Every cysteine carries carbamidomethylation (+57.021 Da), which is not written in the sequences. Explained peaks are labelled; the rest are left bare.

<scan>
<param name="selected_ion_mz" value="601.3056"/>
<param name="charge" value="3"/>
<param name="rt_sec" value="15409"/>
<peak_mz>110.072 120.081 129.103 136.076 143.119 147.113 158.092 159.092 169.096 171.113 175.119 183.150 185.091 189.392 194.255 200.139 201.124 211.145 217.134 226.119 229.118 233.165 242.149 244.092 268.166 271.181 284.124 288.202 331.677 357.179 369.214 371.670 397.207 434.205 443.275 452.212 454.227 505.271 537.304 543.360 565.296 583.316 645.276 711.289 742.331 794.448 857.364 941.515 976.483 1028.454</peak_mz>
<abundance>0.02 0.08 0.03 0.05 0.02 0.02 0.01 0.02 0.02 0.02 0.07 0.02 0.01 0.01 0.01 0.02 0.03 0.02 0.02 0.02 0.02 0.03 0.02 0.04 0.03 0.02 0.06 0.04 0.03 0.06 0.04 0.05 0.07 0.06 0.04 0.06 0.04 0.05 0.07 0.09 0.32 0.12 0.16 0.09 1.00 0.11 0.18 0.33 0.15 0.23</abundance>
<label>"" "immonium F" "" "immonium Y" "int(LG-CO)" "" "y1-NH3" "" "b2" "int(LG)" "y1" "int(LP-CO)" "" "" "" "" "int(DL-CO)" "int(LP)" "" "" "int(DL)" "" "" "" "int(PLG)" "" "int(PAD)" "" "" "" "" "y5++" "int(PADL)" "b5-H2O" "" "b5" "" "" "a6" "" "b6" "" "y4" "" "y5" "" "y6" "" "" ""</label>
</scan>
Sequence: PAPADLPLGLDPFCYR 0.90
Mods: only the fixed ones
Formula: C83H124N20O23S
Monoisotopic mass: 1800.8869 Da
Mass error: +4.5 ppm
Bonds covered: 7 of 15
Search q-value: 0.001
Stretches of unproven order: P1-A2, P3-D5, P7-L10, F13-Y15

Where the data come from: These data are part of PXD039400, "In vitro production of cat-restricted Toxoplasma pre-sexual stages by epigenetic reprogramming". Organisms in this study: Homo sapiens and Toxoplasma gondii RH. The sample: strain: RH AP2XII-1 mAID / AP2XI-2 mAID; material: infected human foreskin fibroblast cells; genotype: AP2XII-1 and AP2XI-2 conditional double knockdown (auxin-inducible degron); treatment: indole-3-acetic acid (AP2 depletion); time: 48 h; medium: DMEM with 10% fetal bovine serum. Proteins were proteolysed with trypsin. Acquisition instrument: Q Exactive HF.